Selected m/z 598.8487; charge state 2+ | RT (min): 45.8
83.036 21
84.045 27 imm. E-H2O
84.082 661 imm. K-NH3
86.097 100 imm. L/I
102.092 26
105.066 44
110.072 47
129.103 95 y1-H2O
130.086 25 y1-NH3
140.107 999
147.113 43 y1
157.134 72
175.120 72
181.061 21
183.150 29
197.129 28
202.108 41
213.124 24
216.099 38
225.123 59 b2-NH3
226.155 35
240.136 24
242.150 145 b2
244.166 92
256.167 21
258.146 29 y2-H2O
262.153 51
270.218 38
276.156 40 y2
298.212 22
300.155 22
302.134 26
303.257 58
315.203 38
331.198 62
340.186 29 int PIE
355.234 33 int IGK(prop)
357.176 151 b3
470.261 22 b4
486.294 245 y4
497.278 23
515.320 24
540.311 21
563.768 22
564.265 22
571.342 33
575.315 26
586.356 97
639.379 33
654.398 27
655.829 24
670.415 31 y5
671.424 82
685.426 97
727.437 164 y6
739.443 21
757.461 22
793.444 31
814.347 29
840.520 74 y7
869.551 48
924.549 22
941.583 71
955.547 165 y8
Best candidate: GK(prop)DIGK(prop)PIEK
Chance of being right: 90%
Modified residues: propionylation on K2 and propionylation on K6
Chemical formula: C54H93N13O17
Theoretical neutral mass: 1195.6812 Da
Explained intensity: 44%
Species: Homo sapiens
Measured neutral mass: 1195.683 Da

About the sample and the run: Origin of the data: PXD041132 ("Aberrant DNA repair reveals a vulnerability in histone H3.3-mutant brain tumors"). Source organism: Homo sapiens. The protein sample was treated with trypsin for digestion. Acquisition details: instrument Q Exactive HF, fragmentation HCD.